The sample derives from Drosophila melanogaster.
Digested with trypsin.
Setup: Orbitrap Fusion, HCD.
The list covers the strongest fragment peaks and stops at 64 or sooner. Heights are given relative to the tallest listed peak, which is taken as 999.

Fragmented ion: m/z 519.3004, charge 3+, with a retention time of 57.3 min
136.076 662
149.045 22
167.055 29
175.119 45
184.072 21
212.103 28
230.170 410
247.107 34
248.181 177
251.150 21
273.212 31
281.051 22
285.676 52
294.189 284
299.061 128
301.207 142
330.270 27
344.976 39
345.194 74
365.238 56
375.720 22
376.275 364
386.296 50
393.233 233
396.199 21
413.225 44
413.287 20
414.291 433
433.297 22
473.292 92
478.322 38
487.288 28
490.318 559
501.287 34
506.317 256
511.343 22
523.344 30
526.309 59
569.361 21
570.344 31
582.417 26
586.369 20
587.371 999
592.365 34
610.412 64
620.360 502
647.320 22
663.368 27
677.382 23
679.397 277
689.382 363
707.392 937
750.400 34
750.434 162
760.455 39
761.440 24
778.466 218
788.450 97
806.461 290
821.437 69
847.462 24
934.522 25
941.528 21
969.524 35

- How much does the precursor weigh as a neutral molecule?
  By the relation M = (m/z − 1.00728) × 3, M is 1554.879 Da.

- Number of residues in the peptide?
  Residue count: 9.

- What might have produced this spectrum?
  [TMT6plex]-YLNSVYPNK[TMT6plex] - secure

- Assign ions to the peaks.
  136.08,imm Y
212.10,PN internal
230.17,tag ion
285.68,y3-NH3++
294.19,y3++
365.24,a1
375.72,y4++
376.28,y1
393.23,b1
473.29,y2-NH3
478.32,a2
490.32,y2
506.32,b2
569.36,y3-H2O
570.34,y3-NH3
587.37,y3
592.37,a3
620.36,b3
679.40,a4
689.38,b4-H2O
707.39,b4
750.43,y4
778.47,a5
788.45,b5-H2O
806.46,b5
941.53,a6
969.52,b6

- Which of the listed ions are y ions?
  y1, y2, y3 and y4.

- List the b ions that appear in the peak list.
  b1, b2, b3, b4, b5 and b6.